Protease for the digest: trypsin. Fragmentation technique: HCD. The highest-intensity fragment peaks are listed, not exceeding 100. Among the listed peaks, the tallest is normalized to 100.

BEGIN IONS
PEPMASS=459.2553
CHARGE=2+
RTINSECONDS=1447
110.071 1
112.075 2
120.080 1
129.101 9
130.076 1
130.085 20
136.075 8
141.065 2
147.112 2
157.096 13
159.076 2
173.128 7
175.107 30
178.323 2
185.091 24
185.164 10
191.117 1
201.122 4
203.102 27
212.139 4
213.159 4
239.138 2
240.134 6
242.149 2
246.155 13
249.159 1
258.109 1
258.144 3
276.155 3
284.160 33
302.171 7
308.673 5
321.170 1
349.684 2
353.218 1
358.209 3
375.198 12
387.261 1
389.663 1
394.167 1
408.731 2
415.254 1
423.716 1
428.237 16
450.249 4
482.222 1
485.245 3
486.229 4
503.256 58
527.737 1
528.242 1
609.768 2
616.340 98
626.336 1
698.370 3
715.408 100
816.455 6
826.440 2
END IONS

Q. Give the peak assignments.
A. 246.155 y2 +AR, 375.198 y3 +E, 503.256 y4 +Q, 616.340 y5 +I, 308.673 y5^2, 715.408 y6 +V, 358.209 y6^2, 816.455 y7 +T, 408.731 y7^2, 203.102 b2 +TT, 302.171 b3 +V, 415.254 b4 +I, 485.245 y4-H2O, 486.229 y4-NH3, 185.091 b2-H2O, 284.160 b3-H2O, 175.107 a2, 387.261 a4, 450.249 p-H2O^2, 173.128 int. TV-CO, 185.164 int. VI-CO, 201.122 int. TV, 213.159 int. VI, 242.149 int. IQ, 258.109 int. QE

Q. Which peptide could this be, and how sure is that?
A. {"TTVIQEAR": "99%"}